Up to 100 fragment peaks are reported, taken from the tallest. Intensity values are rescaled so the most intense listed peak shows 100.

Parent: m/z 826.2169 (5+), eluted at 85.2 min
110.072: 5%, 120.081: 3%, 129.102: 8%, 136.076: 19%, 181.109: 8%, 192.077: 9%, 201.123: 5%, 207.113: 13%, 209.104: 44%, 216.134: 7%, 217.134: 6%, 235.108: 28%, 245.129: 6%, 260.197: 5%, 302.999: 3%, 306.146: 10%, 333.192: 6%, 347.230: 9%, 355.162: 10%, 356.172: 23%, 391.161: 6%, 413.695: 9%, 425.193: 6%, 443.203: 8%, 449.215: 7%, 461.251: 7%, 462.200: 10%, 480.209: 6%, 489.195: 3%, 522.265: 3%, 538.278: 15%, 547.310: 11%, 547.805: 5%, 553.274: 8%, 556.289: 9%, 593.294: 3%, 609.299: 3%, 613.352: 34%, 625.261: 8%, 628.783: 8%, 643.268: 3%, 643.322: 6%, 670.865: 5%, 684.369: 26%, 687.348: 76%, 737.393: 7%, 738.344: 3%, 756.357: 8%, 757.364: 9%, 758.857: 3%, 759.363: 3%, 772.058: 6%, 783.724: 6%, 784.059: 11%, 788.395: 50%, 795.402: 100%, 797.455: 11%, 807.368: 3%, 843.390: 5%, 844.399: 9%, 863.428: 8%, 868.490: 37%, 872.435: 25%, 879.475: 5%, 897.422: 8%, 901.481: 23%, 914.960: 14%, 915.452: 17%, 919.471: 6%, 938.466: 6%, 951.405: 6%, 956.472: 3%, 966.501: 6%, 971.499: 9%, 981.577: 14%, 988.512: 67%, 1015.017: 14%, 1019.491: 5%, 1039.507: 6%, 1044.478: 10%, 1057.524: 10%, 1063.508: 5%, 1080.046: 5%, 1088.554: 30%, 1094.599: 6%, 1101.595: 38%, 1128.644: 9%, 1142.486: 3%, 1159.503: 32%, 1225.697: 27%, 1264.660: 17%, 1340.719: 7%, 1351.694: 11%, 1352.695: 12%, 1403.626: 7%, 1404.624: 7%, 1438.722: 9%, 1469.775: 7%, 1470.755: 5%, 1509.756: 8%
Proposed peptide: K[Acetyl]ADGSPVNTGVETTTPSKQSNNKYAASSYLSLTPEQWK
ID confidence: tentative
Not ruled out: [Acetyl]-KADGSPVNTGVETTTPSKQSNNKYAASSYLSLTPEQWK - tentative
From protein: Immunoglobulin lambda constant 6 (IGLC6, P0CF74) | Measured neutral mass: 4126.048 Da
Peak assignments, assuming the first: b23+++ at 795.402; y5 at 687.348; y8 at 988.512; y6 at 788.395; y9 at 1101.595; y15++ at 872.435; y7 at 901.481; Imm-Y at 136.076; y10 at 1264.660; y11 isotope at 1352.695; y11 at 1351.694; internal PEQ at 355.162; internal YAA at 306.146; y12 at 1438.722; y15-H2O++ at 863.428; y1-H2O at 129.102; y13 at 1509.756; y3 at 461.251; y2 at 333.192

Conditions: This one is from Homo sapiens. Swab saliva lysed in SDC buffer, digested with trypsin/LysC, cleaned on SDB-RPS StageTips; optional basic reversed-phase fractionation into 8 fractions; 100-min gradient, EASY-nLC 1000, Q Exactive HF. The sample: material: saliva; clinical group: healthy. For these spectra the fragmentation method was HCD.